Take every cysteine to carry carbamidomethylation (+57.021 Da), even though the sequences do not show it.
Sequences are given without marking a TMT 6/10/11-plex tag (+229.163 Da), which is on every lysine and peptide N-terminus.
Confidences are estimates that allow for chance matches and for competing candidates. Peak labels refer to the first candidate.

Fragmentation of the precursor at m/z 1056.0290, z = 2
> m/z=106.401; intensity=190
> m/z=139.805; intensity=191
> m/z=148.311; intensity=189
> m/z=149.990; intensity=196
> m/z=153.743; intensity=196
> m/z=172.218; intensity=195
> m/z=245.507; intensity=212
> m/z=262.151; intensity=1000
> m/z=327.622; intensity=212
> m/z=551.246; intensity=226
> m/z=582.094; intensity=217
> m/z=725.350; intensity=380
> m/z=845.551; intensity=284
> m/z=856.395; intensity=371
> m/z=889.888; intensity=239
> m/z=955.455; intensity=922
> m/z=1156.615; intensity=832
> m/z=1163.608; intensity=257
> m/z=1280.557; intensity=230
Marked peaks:
262.15	y2+ +SR
1156.62	y10+
725.35	b4+
856.40	b5+ +M
955.46	b6+ +V
Proposed peptide: TCFSMVPALQQELDSR
Confidence: 0.85
Other possibilities: another sequence or form (prob. 0.15)
Modifications: only the fixed ones; Precursor mass error: +2.1 ppm; Matched intensity: 54%; Cleavages seen: 4 of 15; Taxon: Homo sapiens; Neutral mass: 2110.043 Da; Residues whose order the peaks leave open: T1-S4, P7-D14, S15-R16

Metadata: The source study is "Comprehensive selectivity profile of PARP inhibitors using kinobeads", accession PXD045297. Sample organism: Homo sapiens. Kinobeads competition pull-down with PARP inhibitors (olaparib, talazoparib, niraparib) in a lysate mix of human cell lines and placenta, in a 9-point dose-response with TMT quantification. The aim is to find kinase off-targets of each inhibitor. Conditions of this sample: material: lysate mix of HEK293, K-562, HepG2 cells and placenta; method: kinobeads pull-down, TMT labelled. The digesting enzyme was trypsin.